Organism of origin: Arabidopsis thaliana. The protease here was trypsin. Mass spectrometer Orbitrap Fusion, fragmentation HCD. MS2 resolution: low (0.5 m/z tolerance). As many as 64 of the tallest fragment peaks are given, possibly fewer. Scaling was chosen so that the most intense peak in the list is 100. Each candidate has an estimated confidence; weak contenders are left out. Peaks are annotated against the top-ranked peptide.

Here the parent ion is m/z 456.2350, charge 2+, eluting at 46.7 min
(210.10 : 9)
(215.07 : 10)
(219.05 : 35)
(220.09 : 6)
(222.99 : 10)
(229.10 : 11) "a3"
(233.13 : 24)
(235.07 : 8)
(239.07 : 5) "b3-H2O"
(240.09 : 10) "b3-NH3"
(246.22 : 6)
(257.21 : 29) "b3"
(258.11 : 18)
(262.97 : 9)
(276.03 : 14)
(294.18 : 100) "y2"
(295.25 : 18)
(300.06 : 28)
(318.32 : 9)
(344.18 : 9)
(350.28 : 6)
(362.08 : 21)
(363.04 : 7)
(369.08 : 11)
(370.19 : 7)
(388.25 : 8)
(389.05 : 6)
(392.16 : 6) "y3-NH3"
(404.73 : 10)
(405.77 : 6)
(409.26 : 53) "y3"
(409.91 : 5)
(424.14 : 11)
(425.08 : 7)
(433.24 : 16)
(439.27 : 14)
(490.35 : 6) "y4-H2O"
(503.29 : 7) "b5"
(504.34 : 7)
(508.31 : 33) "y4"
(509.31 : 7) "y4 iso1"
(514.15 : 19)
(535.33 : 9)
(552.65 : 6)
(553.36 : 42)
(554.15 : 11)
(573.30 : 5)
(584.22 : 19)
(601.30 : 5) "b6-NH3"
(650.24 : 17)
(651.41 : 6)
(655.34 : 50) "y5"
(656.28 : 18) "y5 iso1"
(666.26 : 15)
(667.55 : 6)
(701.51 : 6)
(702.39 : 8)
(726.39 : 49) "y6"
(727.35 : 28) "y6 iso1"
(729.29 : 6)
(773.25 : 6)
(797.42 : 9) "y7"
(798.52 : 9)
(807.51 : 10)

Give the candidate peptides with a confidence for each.
1. NAAFVDFK (99%)

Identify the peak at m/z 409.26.
At m/z 409.26 the ion is y3, which denotes the last 3 residues (DFK), charge 1+.

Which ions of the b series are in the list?
b3 and b5.

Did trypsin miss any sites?
There are none.

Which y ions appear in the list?
y2, y3, y4, y5, y6 and y7.